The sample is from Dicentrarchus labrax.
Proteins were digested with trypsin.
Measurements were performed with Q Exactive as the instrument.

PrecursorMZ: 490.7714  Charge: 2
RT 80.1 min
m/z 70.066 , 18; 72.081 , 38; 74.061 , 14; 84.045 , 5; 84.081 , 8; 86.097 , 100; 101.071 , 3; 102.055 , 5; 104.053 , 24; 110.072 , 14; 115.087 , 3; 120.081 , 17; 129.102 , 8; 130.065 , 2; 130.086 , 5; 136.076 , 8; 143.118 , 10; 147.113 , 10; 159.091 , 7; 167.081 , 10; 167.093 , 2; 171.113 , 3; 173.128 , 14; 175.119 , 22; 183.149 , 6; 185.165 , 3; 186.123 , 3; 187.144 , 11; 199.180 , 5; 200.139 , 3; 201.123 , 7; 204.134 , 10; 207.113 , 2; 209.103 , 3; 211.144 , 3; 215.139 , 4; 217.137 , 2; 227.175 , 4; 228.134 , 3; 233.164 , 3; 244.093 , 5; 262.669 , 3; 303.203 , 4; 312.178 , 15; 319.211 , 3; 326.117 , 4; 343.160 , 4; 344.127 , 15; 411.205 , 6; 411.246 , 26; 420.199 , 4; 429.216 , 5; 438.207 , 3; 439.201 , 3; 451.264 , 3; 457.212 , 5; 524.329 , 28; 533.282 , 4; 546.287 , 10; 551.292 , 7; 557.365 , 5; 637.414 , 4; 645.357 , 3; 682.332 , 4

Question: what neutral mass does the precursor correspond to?
979.528 Da, i.e. (m/z − 1.00728) × 2.

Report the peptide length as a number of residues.
The peptide has 8 residues.

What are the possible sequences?
1. [Gln->pyro-Glu]-QMTLLVHR, very strong

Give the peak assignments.
72.081 → imm. V
74.061 → imm. T
84.045 → a1
86.097 → imm. L/I
101.071 → imm. Q
104.053 → imm. M
110.072 → imm. H
175.119 → y1
187.144 → internal-TL-CO
199.180 → internal-LL-CO
215.139 → internal-TL
227.175 → internal-LL
262.669 → y4(2+)
312.178 → y2
319.211 → y5(2+)
326.117 → b3-H2O
344.127 → b3
411.246 → y3
429.216 → a4
439.201 → b4-H2O
457.212 → b4
524.329 → y4
637.414 → y5

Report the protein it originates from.
RNA-splicing ligase RtcB homolog (RTCB, A0A8P4K0Z3), residues 367 to 374.

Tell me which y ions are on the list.
y1, y2, y3, y4 and y5.

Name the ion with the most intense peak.
m/z 86.097, ion imm. L/I, the immonium ion of leucine or isoleucine.